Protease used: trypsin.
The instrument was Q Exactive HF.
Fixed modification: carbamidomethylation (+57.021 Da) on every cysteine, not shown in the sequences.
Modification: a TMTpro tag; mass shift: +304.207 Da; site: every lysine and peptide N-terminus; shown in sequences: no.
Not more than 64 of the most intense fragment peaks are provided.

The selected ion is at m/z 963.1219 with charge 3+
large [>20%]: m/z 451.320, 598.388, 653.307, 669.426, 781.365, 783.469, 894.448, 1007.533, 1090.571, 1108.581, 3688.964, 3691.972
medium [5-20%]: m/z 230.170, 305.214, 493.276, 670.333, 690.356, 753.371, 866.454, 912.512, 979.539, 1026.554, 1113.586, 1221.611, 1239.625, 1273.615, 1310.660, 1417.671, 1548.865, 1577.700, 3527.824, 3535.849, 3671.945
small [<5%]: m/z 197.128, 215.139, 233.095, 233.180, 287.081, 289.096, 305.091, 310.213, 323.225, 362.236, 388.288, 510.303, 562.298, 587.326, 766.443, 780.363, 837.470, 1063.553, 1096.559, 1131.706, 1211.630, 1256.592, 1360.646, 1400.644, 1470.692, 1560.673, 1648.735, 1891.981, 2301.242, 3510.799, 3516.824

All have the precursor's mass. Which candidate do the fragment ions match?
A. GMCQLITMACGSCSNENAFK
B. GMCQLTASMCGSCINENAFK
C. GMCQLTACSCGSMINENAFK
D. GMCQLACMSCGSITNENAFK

Result: A, GMCQLITMACGSCSNENAFK. The number of matched b and y ions is 22 for A, 11 for B, 11 for C and 12 for D.

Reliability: near certain, 99%
Annotated peaks:
ion	m/z
int IT-H2O	197.128
int IT	215.139
int TM	233.095
int CGS-H2O	287.081
int CQ	289.096
int CGS	305.091
whole tag	305.214
b1	362.236
y1	451.320
b2	493.276
y2	598.388
b3	653.307
y3	669.426
a4	753.371
y4-NH3	766.443
b4	781.365
y4	783.469
a5	866.454
b5	894.448
y5	912.512
a6	979.539
b6	1007.533
y6	1026.554
b7-H2O	1090.571
y7-NH3	1096.559
b7	1108.581
y7	1113.586
a8	1211.630
b8-H2O	1221.611
b8	1239.625
y8-NH3	1256.592
y8	1273.615
b9	1310.660
y9	1360.646
y10-NH3	1400.644
y10	1417.671
b10	1470.692
y11-NH3	1560.673
y11	1577.700
y12	1648.735